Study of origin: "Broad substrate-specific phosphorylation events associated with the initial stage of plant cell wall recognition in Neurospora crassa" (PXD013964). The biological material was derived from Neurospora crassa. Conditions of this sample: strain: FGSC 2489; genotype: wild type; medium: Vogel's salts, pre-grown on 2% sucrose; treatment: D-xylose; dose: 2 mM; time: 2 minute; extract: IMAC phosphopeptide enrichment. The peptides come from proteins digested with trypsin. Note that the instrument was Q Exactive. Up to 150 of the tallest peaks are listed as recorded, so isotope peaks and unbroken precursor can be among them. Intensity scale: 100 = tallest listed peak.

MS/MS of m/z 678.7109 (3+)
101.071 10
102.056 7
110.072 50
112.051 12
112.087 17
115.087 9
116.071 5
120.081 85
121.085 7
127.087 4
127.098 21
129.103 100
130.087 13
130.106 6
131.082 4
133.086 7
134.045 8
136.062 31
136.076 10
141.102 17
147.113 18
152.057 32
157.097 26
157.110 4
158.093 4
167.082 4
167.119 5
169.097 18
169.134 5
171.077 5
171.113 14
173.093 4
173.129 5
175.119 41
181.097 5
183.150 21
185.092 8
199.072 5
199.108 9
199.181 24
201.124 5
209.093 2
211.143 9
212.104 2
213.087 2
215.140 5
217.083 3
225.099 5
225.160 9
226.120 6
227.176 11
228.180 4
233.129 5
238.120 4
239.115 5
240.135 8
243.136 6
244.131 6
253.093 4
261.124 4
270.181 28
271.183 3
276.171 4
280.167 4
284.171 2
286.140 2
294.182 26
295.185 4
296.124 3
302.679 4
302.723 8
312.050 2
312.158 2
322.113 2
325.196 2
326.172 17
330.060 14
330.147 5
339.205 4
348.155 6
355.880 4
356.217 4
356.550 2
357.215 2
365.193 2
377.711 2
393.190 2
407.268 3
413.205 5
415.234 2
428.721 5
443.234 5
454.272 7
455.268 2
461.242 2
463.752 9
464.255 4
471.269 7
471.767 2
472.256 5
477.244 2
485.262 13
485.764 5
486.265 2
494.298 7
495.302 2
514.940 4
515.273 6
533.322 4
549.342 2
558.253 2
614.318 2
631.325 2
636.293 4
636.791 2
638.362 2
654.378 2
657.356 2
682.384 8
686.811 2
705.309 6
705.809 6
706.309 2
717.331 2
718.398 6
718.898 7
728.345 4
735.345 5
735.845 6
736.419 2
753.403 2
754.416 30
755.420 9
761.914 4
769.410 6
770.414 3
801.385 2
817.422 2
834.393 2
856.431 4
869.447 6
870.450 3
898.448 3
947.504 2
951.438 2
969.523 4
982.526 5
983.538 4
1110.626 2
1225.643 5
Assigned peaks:
147.113 y1 +K
294.182 y2 +F
407.268 y3 +I
494.298 y4 +S
657.356 y5 +Y
754.416 y6 +P
377.711 y6^2
869.447 y7 +D
982.526 y8 +L
1110.626 y9 +K
1225.643 y10 +D
718.398 y12^2 +PL
761.914 y13^2 +S
157.097 b2 +GV
270.181 b3 +L
130.087 y1-17
276.171 y2-18
753.403 y13-17^2
817.422 y14-18^2
129.103 a2
326.172 int(PLD)
330.147 int(PYS-18)
348.155 int(PYS)
356.217 int(LLE)
357.215 int(LDK)
413.205 int(SPLD)
461.242 int(PYSI)
102.056 imm E
120.081 imm F
136.076 imm Y
121.085 imm F+i
130.106 a2+i
271.183 b3+i
295.185 y2+i
495.302 y4+i
718.898 y12^2+i
755.420 y6+i
870.450 y7+i
983.538 y8+i
Candidate peptides:
#1 GVLLESPLDKLDPYSIFK (0.99)
PTMs: none
Molecular formula: C96H152N20O28
From protein: Nonsense-mediated mRNA decay protein (NCU01939, Q7SDN4)
Location: 976-993
Peptide ends: one end was not made by the enzyme
Residues whose order the peaks leave open: G1-V2, L4-E5, P7-L8